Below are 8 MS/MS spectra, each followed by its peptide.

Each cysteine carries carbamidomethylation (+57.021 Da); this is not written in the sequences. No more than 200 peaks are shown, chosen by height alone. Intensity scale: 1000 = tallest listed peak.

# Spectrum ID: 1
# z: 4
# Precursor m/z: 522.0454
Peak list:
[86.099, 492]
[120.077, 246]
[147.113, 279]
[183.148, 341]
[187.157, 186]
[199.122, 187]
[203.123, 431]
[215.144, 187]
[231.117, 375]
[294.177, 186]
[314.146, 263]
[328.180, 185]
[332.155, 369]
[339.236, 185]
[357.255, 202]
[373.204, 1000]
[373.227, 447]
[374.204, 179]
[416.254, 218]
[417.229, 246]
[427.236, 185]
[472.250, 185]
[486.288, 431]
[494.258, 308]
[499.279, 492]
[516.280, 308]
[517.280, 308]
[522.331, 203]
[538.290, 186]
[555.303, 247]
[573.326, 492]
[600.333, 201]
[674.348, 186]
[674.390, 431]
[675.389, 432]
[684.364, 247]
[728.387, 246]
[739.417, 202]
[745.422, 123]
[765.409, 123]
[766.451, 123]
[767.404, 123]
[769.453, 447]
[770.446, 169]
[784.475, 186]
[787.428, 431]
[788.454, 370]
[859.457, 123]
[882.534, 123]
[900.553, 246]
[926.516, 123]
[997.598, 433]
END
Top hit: VMTIAPGLFGTPLLTSLPEK, 0.90
Calculated mass: 2084.1591 Da
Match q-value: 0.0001
Labelled peaks: 86.099 Imm-L/I, 147.113 y1, 203.123 a2, 231.117 b2, 373.204 y3, 374.204 y3+i, 427.236 b4-H2O, 486.288 y4, 516.280 b5, 555.303 y5-H2O, 573.326 y5, 769.453 y7-H2O, 770.446 y7-NH3, 882.534 y8-H2O, 900.553 y8, 997.598 y9

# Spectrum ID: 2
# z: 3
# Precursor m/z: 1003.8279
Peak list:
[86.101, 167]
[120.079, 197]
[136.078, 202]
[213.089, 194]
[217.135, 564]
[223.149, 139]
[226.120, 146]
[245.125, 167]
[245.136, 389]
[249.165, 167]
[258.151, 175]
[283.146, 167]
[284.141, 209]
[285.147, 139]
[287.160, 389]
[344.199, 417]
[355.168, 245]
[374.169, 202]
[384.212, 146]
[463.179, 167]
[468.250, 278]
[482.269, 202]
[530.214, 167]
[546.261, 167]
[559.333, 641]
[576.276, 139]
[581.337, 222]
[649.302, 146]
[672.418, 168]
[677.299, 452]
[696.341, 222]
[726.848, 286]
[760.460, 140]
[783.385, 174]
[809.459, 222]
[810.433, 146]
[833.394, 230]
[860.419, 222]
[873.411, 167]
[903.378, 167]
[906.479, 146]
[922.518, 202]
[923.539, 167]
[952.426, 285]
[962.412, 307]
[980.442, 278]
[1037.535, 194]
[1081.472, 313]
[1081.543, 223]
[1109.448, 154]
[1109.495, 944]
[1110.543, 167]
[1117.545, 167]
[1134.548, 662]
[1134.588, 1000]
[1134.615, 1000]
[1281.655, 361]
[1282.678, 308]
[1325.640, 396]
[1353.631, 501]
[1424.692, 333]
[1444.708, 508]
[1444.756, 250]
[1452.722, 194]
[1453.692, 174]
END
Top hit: FRPNTGCFEPFVLYFPDYSIGNLQK, 0.90
Calculated mass: 3008.4531 Da
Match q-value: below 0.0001
Labelled peaks: 120.079 Imm-F, 136.078 Imm-Y, 258.151 y2-NH3, 344.199 internal PFV, 384.212 b3-NH3, 559.333 y5, 672.418 y6, 677.299 b11(2+), 726.848 b12(2+), 783.385 b13(2+), 833.394 b7, 922.518 y8, 962.412 b8-H2O, 980.442 b8, 1037.535 y9, 1109.495 b9, 1117.545 y10-NH3, 1134.588 y10, 1281.655 y11, 1353.631 b11, 1444.708 y12

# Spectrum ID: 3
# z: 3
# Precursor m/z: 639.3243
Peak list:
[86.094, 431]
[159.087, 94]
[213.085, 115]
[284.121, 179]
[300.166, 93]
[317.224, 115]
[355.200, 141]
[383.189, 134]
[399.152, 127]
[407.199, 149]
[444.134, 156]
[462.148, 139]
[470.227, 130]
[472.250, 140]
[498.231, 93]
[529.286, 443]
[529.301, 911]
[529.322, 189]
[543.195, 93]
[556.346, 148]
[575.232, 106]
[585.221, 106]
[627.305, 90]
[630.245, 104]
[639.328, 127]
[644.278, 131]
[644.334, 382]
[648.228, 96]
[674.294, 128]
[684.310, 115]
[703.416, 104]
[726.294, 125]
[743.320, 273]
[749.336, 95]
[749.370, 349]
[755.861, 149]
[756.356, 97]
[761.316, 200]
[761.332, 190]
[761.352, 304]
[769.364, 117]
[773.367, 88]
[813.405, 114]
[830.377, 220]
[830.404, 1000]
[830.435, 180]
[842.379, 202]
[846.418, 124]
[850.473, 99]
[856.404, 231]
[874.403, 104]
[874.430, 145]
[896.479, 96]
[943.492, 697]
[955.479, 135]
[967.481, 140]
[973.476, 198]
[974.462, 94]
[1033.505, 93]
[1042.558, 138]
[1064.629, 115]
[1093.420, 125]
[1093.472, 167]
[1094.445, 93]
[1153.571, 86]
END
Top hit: ISVGSDSDLVIWDPDAVK, 0.90
Calculated mass: 1914.9575 Da
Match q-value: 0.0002
Labelled peaks: 86.094 Imm-L/I, 317.224 y3, 399.152 internal DPDA, 407.199 y7-NH3(2+), 472.250 y8(2+), 529.301 y5, 627.305 y6-NH3, 639.328 p(3+), 644.334 y6, 743.320 b8-H2O, 761.332 b8, 830.404 y7, 846.418 a9, 856.404 b9-H2O, 874.403 b9, 943.492 y8, 955.479 b10-H2O, 973.476 b10, 1042.558 y9

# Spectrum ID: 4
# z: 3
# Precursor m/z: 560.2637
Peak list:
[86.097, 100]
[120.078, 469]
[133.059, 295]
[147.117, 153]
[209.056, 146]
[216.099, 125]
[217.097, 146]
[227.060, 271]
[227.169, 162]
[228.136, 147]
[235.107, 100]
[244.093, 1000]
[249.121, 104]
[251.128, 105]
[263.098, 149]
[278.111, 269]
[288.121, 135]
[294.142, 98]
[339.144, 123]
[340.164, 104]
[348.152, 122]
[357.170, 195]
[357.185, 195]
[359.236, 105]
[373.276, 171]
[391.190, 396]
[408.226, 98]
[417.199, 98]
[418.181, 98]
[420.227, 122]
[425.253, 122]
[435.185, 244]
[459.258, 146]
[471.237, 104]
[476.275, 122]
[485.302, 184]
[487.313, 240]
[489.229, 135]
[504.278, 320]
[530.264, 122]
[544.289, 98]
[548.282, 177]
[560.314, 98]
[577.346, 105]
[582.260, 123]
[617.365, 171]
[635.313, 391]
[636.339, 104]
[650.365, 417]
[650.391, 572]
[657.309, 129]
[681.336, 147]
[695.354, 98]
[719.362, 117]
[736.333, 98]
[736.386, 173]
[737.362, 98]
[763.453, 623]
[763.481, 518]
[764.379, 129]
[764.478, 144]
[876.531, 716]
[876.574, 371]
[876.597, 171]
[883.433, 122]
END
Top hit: FSAEFVDFTSQCLK, 0.99
Calculated mass: 1677.7709 Da
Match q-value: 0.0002
Labelled peaks: 86.097 Imm-L/I, 120.078 Imm-F, 217.097 b2-H2O, 235.107 b2, 420.227 y3, 435.185 b4, 548.282 y4, 582.260 b5, 635.313 y5, 681.336 b6, 883.433 y7

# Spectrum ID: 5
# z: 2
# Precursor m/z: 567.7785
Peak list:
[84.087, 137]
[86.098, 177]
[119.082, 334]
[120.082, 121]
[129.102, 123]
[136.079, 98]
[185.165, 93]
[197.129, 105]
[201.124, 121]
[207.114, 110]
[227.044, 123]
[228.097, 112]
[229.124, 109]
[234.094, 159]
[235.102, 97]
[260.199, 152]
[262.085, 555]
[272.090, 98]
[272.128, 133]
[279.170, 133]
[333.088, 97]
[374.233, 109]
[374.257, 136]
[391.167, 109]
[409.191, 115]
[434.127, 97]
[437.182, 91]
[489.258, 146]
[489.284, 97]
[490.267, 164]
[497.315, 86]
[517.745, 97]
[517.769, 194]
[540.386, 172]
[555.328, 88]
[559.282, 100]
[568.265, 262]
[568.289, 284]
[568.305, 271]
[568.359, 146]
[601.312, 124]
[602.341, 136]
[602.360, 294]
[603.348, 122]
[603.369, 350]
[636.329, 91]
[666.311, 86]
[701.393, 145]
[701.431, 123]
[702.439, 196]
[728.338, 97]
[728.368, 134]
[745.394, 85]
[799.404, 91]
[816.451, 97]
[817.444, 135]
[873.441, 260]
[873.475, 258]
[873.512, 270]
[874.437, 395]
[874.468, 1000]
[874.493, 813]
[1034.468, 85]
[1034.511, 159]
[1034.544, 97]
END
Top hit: TCGDVLDNLK, 0.99
Calculated mass: 1133.5387 Da
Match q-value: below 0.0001
Labelled peaks: 86.098 Imm-L/I, 129.102 y1-H2O, 234.094 a2, 260.199 y2, 262.085 b2, 272.128 internal GDV, 333.088 internal CGD, 374.233 y3, 434.127 b4, 489.258 y4, 602.360 y5, 701.431 y6, 799.404 y7-NH3, 816.451 y7, 873.475 y8

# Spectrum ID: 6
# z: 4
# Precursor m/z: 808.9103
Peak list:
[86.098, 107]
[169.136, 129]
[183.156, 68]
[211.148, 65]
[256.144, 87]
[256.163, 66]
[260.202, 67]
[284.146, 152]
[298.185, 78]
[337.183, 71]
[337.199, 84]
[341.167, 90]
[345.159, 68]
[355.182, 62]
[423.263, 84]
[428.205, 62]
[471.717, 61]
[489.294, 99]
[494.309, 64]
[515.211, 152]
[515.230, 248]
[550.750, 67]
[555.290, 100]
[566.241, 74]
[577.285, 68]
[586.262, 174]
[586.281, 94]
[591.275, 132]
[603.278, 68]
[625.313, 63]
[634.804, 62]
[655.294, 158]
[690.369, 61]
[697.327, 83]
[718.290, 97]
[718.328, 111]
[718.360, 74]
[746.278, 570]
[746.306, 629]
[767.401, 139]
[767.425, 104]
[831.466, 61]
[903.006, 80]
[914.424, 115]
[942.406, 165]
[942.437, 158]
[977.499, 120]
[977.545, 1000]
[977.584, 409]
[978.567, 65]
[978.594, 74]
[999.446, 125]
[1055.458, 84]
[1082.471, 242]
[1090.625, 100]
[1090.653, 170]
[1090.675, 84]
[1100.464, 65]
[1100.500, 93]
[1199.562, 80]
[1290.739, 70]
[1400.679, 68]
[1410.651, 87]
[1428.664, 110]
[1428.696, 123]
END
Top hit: RNEDACPVGTVSAAPWGSSSILPISWAYIK, 0.90
Calculated mass: 3231.6023 Da
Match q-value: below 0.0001
Labelled peaks: 86.098 Imm-L/I, 260.202 y2, 345.159 internal SWA, 355.182 internal APW, 423.263 y3, 471.717 b8(2+), 494.309 y4, 515.230 b4, 550.750 b10(2+), 586.262 b5, 591.275 b11-H2O(2+), 634.804 b12-H2O(2+), 718.360 internal PISWAY, 746.278 b6, 767.401 y6, 903.006 y16(2+), 914.424 a8, 942.406 b8, 977.545 y8, 999.446 b9, 1082.471 b10-H2O, 1090.625 y9, 1100.464 b10, 1199.562 b11, 1290.739 y11, 1410.651 b14-H2O, 1428.664 b14

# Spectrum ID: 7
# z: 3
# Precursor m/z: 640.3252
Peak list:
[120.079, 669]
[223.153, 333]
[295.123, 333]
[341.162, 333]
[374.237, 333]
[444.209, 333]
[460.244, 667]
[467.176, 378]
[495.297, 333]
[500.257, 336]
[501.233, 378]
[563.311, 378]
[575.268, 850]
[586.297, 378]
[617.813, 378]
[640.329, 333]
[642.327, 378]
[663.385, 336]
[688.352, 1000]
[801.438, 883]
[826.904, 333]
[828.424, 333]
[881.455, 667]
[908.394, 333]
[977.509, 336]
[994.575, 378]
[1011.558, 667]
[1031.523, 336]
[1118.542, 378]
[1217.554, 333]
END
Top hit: LMWLFGCPLLLDDVAR, 0.90
Calculated mass: 1917.9845 Da
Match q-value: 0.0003
Labelled peaks: 120.079 Imm-F, 460.244 y4, 575.268 y5, 586.297 y10(2+), 640.329 p(3+), 688.352 y6, 801.438 y7, 908.394 b7, 1011.558 y9, 1118.542 b9

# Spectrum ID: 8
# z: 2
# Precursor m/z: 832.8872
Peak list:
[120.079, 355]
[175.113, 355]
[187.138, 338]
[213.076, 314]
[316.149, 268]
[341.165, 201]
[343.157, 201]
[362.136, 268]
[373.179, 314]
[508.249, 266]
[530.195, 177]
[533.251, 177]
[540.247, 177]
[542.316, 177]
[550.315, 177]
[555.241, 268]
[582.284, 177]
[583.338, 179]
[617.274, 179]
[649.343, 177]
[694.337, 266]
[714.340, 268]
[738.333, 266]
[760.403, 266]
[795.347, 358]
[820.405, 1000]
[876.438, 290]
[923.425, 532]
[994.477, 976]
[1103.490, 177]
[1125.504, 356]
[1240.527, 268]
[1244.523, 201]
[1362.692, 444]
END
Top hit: (pyro)-QSLLDMAQTWGEFR, 0.90
Calculated mass: 1663.7664 Da
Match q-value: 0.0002
Labelled peaks: 120.079 Imm-F, 508.249 y4, 694.337 y5, 923.425 y7, 994.477 y8, 1125.504 y9, 1240.527 y10

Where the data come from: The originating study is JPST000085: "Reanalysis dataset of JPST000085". The sample was prepared from Homo sapiens. The digestion used trypsin. The mass spectrometer was TripleTOF 5600.